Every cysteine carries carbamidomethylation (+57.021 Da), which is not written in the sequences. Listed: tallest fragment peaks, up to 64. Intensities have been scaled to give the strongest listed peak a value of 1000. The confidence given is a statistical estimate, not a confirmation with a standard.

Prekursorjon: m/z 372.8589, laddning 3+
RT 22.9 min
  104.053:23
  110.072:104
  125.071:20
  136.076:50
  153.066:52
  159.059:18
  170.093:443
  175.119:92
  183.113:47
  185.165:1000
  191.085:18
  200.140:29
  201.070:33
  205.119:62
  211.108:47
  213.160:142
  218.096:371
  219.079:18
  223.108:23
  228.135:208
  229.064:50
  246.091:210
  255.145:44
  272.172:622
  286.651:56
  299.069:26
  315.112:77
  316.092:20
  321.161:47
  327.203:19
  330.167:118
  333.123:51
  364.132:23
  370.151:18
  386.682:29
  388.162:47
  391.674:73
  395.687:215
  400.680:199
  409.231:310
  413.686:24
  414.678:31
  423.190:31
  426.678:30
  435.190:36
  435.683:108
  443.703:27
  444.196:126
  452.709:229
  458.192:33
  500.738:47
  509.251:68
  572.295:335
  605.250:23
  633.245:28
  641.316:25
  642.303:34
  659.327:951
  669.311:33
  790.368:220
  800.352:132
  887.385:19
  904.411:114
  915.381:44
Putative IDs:
#1 VINMSYHPR (secure)
Elemental formula: C49H77N15O13S | Theoretical neutral mass: 1115.5546 Da | Precursor error: +0.2 ppm | Intensity explained: 80% | Measured neutral mass: 1115.555 Da | Residues the ladder does not order: none
Ions assigned:
104.053  imm. M
110.072  imm. H
136.076  imm. Y
175.119  y1
185.165  a2
191.085  internal MS-CO
200.140  internal IN-CO
201.070  internal MS-H2O
205.119  y3++
213.160  b2
218.096  internal NM-CO
219.079  internal MS
228.135  internal IN
246.091  internal NM
255.145  y2-NH3
272.172  y2
286.651  y4++
315.112  internal NMS-H2O
321.161  y5-H2O++
327.203  b3
330.167  y5++
333.123  internal NMS
370.151  internal SYH-H2O
386.682  y6-H2O++
388.162  internal SYH
395.687  y6++
409.231  y3
443.703  y7-H2O++
444.196  y7-NH3++
452.709  y7++
500.738  y8-NH3++
509.251  y8++
572.295  y4
641.316  y5-H2O
642.303  y5-NH3
659.327  y5
790.368  y6
887.385  y7-NH3
904.411  y7

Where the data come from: The sample: run type: standard. Peptide fragmentation: HCD. Material: synthetic peptides.